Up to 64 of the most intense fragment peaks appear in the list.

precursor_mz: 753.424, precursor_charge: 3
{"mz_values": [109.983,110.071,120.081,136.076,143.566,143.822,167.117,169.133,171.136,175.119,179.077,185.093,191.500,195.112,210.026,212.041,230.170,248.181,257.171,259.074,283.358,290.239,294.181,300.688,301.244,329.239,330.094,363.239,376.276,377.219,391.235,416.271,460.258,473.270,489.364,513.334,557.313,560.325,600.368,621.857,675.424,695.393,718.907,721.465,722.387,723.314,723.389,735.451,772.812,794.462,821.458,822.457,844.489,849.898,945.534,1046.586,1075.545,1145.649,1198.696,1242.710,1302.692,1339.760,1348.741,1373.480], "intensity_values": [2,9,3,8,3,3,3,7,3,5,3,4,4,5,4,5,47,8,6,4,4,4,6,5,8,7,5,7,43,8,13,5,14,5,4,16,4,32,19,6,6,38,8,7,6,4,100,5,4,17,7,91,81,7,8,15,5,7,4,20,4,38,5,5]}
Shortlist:
* (+229.16)-VSSGYVPPPVTTPFSHK(+229.16)	99%
Mods: a TMT 6/10/11-plex tag on the N-terminus and a TMT 6/10/11-plex tag on K17
Molecular formula: C100[13C]8H166N22[15N]2O28
Calculated mass: 2257.2512 Da
Explained intensity: 79%
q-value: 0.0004
Protein match: Zyxin (ZYX, A0A8C0Q2X9)
Species: Canis lupus
Order not fixed by the main ion series: S3-G4, P13-F14
Fragment matches:
110.07  imm(H)
120.08  imm(F)
136.08  imm(Y)
167.12  internal PP-CO
195.11  internal PP
230.17  intact tag
257.17  y2++
294.18  internal VPP
300.69  y3++
301.24  a1
329.24  b1
376.28  y1
391.24  internal VPPP
416.27  b2
473.27  y6++
513.33  y2
560.33  b4
600.37  y3
621.86  y9++
695.39  a5
718.91  y11++
723.39  b5
794.46  a6
822.46  b6
844.49  y5
945.53  y6
1046.59  y7
1145.65  y8
1242.71  y9
1339.76  y10

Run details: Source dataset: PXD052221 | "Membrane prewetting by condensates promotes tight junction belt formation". The sample is from Canis lupus familiaris. Experimental condition: strain: MDCK-II. Proteolysis: trypsin. Instrument for these spectra: Orbitrap Fusion Lumos.